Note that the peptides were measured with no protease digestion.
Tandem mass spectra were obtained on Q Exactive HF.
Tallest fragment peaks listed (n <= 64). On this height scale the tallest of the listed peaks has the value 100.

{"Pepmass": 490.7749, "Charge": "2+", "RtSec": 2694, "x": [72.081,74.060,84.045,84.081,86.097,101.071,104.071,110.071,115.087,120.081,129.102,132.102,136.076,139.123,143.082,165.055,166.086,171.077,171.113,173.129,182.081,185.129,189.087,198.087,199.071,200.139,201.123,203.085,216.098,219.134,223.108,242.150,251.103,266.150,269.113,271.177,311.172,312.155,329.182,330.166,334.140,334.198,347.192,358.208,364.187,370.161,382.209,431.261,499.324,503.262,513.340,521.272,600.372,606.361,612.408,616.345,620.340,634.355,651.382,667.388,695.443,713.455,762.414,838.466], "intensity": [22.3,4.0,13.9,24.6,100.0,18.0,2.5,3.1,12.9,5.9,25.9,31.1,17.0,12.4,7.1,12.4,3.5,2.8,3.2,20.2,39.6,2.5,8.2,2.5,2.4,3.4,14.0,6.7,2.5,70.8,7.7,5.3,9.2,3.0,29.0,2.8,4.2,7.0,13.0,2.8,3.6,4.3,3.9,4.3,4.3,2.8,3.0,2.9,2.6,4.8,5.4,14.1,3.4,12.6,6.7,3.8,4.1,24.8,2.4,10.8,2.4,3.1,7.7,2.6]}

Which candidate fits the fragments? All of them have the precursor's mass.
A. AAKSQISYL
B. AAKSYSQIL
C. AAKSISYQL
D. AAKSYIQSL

Candidate D. Matched b and y ions per candidate: 5 for A, 6 for B, 5 for C and 10 for D.

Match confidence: high
Explained peaks: y1 +L (132.102); y2 +S (219.134); y3 +Q (347.192); y7 (838.466); b2 +AA (143.082); b3 +K (271.177); b4 +S (358.208); b5 +Y (521.272); b6 +I (634.355); b7 +Q (762.414); y2-H2O (201.123); y3-H2O (329.182); y3-NH3 (330.166); b5-H2O (503.262); b6-H2O (616.345); a2 (115.087); a6 (606.361); int. QS-H2O (198.087); int. AK (200.139); int. QS (216.098); int. SY-CO (223.108); int. IQ (242.150); int. SY (251.103); int. SYI (364.187); imm. Q-NH3 (84.045); imm. K-NH3 (84.081); imm. L/I (86.097); imm. Q (101.071); imm. Y (136.076)
Further peaks fit a co-eluting peptide: LSKLAVTSY [z=2] - y1 (182.081); y2 (269.113); y3 (370.161); b5 (513.340); b6 (612.408); b7 (713.455)